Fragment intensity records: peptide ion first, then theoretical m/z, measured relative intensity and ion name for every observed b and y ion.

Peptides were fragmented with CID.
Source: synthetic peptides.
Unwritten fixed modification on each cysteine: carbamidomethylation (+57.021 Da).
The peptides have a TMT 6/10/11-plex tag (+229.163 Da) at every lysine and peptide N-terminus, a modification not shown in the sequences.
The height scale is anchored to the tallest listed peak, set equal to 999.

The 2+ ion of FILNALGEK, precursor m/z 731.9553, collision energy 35
    376.276  999 (y1)
    973.588  946 (y7)
    562.340  919 (y3)
    377.239  746 (b1)
    490.323  746 (b2)
    860.504  746 (y6)
    603.407  719 (b3)
    1086.672  719 (y8)
    1087.635  679 (b8)
    675.424  639 (y4)
    788.487  639 (b5)
    901.571  599 (b6)
    717.450  519 (b4)
    505.318  453 (y2)
    746.461  373 (y5)
    958.592  253 (b7)
    430.756  213 (y6^2+)
    487.298  200 (y7^2+)
    543.840  27 (y8^2+)

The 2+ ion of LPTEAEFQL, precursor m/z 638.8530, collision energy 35
    870.477  999 (b6)
    1017.545  349 (b7)
    741.434  139 (b5)
    407.229  128 (y3)
    260.160  93 (y2)
    670.397  93 (b4)
    343.254  81 (b1)
    934.452  70 (y8)
    607.309  46 (y5)
    536.271  35 (y4)
    541.355  35 (b3)
    736.351  23 (y6)
    1145.604  12 (b8)

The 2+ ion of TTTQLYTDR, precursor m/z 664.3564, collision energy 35
    1153.594  999 (b8)
    774.456  549 (b5)
    937.519  360 (b6)
    997.495  300 (y8)
    896.447  150 (y7)
    331.218  130 (b1)
    533.313  130 (b3)
    1038.567  120 (b7)
    554.257  100 (y4)
    432.266  80 (b2)
    795.400  80 (y6)
    667.341  60 (y5)
    391.194  40 (y3)
    290.146  20 (y2)

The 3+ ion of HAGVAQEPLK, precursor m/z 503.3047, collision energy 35
    461.751  999 (b7^2+)
    586.413  769 (y3)
    293.710  280 (y3^2+)
    397.230  210 (b6^2+)
    376.276  160 (y1)
    922.494  130 (b7)
    665.393  100 (b5)
    489.360  90 (y2)
    715.455  90 (y4)
    594.356  80 (b4)
    333.200  70 (b5^2+)
    566.819  70 (b9^2+)
    793.452  50 (b6)
    297.682  40 (b4^2+)
    495.288  40 (b3)
    248.147  30 (b3^2+)
    422.260  30 (y5^2+)
    510.277  30 (b8^2+)
    245.184  20 (y2^2+)
    358.231  20 (y4^2+)
    457.779  20 (y6^2+)
    367.229  10 (b1)
    438.266  10 (b2)
    571.343  10 (y9^2+)
    843.514  10 (y5)

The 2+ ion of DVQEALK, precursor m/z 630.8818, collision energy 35
    376.276  999 (y1)
    560.397  836 (y3)
    345.197  815 (b1)
    885.488  662 (b6)
    701.367  586 (b4)
    444.266  532 (b2)
    572.324  478 (b3)
    817.498  478 (y5)
    772.404  467 (b5)
    916.567  456 (y6)
    689.440  445 (y4)
    489.360  380 (y2)
    409.253  11 (y5^2+)

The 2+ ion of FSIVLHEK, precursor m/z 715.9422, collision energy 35
    642.377  999 (y3)
    676.423  939 (b4)
    789.507  829 (b5)
    755.461  749 (y4)
    854.530  629 (y5)
    577.355  609 (b3)
    505.318  599 (y2)
    376.276  549 (y1)
    1055.609  450 (b7)
    464.271  420 (b2)
    1054.646  380 (y7)
    377.239  310 (b1)
    926.566  300 (b6)
    967.614  180 (y6)
    528.308  60 (b7^2+)
    378.234  50 (y4^2+)
    463.787  30 (b6^2+)
    427.768  20 (y5^2+)
    484.311  10 (y6^2+)